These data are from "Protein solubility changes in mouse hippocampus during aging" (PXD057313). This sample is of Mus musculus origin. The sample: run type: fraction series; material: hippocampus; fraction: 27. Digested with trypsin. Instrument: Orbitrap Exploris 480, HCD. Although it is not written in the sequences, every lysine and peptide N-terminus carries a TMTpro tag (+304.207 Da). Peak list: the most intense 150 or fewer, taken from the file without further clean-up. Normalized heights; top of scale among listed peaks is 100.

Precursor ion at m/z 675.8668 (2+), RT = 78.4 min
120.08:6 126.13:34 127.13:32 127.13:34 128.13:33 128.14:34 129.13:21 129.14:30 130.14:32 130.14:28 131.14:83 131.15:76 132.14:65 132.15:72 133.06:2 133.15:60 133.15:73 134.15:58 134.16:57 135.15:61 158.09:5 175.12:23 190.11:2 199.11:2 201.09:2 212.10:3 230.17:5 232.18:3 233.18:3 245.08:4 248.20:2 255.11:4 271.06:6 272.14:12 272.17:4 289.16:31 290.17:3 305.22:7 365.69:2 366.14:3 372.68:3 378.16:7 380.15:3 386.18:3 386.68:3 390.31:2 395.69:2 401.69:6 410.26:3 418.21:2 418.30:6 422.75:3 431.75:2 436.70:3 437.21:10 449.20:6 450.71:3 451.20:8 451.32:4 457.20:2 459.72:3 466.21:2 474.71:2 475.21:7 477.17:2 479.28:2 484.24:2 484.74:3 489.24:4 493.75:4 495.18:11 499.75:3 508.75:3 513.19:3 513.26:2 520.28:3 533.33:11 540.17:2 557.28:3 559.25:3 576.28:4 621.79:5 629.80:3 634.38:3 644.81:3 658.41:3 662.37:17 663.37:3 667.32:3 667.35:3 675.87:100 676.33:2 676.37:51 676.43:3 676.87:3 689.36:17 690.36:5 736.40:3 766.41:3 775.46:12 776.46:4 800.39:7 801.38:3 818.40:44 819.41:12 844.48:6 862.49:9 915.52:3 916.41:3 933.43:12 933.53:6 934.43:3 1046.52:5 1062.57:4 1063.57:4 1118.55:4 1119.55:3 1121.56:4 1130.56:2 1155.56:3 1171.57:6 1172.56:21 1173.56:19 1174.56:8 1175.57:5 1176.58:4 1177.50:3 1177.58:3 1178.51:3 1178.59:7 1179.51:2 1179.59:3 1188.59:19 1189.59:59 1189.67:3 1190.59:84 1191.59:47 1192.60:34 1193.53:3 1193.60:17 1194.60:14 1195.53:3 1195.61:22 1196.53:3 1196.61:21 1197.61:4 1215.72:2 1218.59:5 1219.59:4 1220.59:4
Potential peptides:
1. LDELSAENR	99%
PTMs: only the fixed ones | Molecular formula: C50[13C]7H96N14[15N]2O21 | Calculated monoisotopic mass: 1349.7111 Da | Precursor error: +5.8 ppm | Explained intensity: 67% | Cleavages seen: 8 of 8 | Taxon: Mus musculus | Neutral mass: 1349.719 Da
Peak annotations: 126.13 = reporter ion, 127.13 = reporter ion, 127.13 = reporter ion, 128.13 = reporter ion, 128.14 = reporter ion, 129.13 = reporter ion, 129.14 = reporter ion, 130.14 = reporter ion, 130.14 = reporter ion, 131.14 = reporter ion, 131.15 = reporter ion, 132.14 = reporter ion, 132.15 = reporter ion, 133.15 = reporter ion, 133.15 = reporter ion, 134.15 = reporter ion, 134.16 = reporter ion, 135.15 = reporter ion, 158.09 = y1-17, 175.12 = y1, 272.14 = y2-17, 289.16 = y2, 290.17 = y2 isotope, 305.22 = tag ion, 390.31 = a1, 418.21 = y3, 418.30 = b1, 489.24 = y4, 533.33 = b2, 559.25 = y5-17, 576.28 = y5, 634.38 = a3, 662.37 = b3, 663.37 = b3 isotope, 667.35 = p-17^2+, 675.87 = p^2+, 676.37 = p^2+ isotope, 676.87 = p^2+ 2nd isotope, 689.36 = y6, 690.36 = y6 isotope, 775.46 = b4, 776.46 = b4 isotope, 800.39 = y7-18, 801.38 = y7-17, 818.40 = y7, 819.41 = y7 isotope, 844.48 = b5-18, 862.49 = b5, 915.52 = b6-18, 916.41 = y8-17, 933.43 = y8, 933.53 = b6, 934.43 = y8 isotope, 1062.57 = b7, 1063.57 = b7 isotope